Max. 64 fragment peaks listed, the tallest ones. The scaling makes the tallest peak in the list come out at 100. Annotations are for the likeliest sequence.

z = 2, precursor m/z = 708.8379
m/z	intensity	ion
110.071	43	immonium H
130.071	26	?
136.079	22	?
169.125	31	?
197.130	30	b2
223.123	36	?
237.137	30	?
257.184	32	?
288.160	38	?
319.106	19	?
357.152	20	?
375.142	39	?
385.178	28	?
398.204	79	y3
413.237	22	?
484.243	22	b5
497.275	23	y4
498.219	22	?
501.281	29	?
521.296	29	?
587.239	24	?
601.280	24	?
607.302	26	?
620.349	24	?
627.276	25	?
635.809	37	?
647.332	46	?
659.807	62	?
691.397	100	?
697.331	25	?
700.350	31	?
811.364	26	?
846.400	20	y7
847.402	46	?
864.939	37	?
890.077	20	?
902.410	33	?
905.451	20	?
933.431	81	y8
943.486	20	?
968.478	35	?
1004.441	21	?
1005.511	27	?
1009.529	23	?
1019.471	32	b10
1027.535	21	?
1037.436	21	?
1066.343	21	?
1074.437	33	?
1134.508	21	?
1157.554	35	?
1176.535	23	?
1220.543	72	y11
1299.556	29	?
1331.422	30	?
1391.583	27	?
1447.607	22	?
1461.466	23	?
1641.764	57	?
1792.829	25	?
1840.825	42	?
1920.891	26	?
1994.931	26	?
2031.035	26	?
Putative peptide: VPSEASFSDVHLE (90%)
Modifications: none | Elemental formula: C62H93N15O23 | Calculated monoisotopic mass: 1415.6569 Da | Precursor error: +3.1 ppm | Backbone bonds with an ion: 5 of 12 | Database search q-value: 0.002 | Stretches of unproven order: V1-P2, S3-A5, F7-D9, H11-E13

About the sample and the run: Sample: Homo sapiens. The sample: run type: fraction series; material: HLA-homozygous B lymphoblastoid cells; medium: RPMI with 15% fetal bovine serum and sodium pyruvate; extract: HLA-DQ-bound peptides (SPVL3 antibody affinity eluate); fraction: RP-HPLC fraction 21. No protease digestion was performed before the peptides were measured. The peptides were measured on TripleTOF 5600.